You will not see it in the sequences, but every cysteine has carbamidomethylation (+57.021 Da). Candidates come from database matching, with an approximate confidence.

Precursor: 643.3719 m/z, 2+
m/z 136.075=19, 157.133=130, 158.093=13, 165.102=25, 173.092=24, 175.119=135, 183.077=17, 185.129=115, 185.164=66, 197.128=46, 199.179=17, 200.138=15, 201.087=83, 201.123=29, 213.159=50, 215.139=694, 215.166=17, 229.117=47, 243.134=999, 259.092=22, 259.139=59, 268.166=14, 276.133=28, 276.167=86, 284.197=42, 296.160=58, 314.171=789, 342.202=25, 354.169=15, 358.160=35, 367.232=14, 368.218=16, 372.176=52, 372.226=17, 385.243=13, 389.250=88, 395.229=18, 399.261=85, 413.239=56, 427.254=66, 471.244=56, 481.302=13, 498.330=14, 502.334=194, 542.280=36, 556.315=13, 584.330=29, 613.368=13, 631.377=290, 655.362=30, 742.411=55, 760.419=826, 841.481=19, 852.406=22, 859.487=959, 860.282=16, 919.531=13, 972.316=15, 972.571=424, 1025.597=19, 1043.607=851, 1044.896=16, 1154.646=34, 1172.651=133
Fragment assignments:
  175.119 y1
  276.167 y2
  389.250 y3
  502.334 y4
  631.377 y5
  760.419 y6
  859.487 y7
  972.571 y8
  1043.607 y9
  1172.651 y10
  243.134 b2
  314.171 b3
  427.254 b4
  655.362 b6
  158.093 y1-NH3
  259.139 y2-NH3
  372.226 y3-NH3
  613.368 y5-H2O
  742.411 y6-H2O
  841.481 y7-H2O
  1025.597 y9-H2O
  1154.646 y10-H2O
  296.160 b3-H2O
  215.139 a2
  399.261 a4
  157.133 internal AL-CO
  173.092 internal EA-CO
  183.077 internal EA-H2O
  185.129 internal AL
  185.164 internal LV-CO
  201.087 internal EA
  201.123 internal VE-CO
  213.159 internal LV
  229.117 internal VE
  259.092 internal EE
  284.197 internal ALV
  342.202 internal LVE
  358.160 internal VEE
  372.176 internal EEL
  413.239 internal EALV
  471.244 internal LVEE
Putative IDs:
#1 LEALVEELITR [99%]
Modified residues: none | Molecular formula: C57H100N14O19 | Precursor error: +0.3 ppm | Cleavages seen: 10 of 10 | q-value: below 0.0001 | Taxon: Cupriavidus metallidurans

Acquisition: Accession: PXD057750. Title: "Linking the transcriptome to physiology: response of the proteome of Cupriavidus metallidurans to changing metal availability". Sample species: Cupriavidus metallidurans CH34. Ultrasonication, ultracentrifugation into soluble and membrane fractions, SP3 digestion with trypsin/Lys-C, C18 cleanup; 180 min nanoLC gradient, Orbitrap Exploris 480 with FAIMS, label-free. Experimental condition: medium: Tris-buffered mineral salt medium with sodium gluconate. Digestion protease: trypsin. Instrument used: Orbitrap Exploris 480. Fragmentation used: HCD.